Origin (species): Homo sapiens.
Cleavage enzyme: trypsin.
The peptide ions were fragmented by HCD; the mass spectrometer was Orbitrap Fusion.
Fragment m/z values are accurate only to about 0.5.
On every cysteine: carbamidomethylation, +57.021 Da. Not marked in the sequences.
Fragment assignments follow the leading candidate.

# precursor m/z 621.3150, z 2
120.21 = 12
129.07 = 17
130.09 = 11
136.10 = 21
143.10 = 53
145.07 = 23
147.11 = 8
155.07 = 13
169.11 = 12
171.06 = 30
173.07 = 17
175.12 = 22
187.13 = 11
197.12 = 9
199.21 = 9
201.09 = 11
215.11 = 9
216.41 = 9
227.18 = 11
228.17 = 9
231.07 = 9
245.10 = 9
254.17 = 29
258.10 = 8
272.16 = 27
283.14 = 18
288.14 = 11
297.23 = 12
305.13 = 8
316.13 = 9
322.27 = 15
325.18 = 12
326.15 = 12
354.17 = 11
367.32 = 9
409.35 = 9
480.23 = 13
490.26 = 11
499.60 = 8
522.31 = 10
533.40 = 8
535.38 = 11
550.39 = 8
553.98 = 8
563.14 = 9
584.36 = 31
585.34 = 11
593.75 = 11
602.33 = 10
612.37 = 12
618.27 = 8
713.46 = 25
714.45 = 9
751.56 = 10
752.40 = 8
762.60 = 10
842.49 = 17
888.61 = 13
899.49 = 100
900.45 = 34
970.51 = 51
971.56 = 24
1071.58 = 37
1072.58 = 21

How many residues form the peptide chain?
It has 11 residues.

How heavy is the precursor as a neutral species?
By the relation M = (m/z − 1.00728) × 2, M is 1240.615 Da.

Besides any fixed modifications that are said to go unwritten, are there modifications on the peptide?
No modification to report.

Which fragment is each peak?
y1 175.12
y2 322.27
y4 584.36
y5 713.46
y6 842.49
y7 899.49
y8 970.51
y9 1071.58
b2 171.06
b3 272.16
b3-H2O 254.17
b4-H2O 325.18
a2 143.10
precursor-H2O++ 612.37
imm. F 120.21
imm. Y 136.10
y4 isotope 585.34
y5 isotope 714.45
y7 isotope 900.45
y8 isotope 971.56
y9 isotope 1072.58

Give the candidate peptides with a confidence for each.
* GLTAGEEYVFR | 99%

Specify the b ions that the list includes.
b2 and b3.

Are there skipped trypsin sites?
No missed sites.

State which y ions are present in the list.
y1, y2, y4, y5, y6, y7, y8 and y9.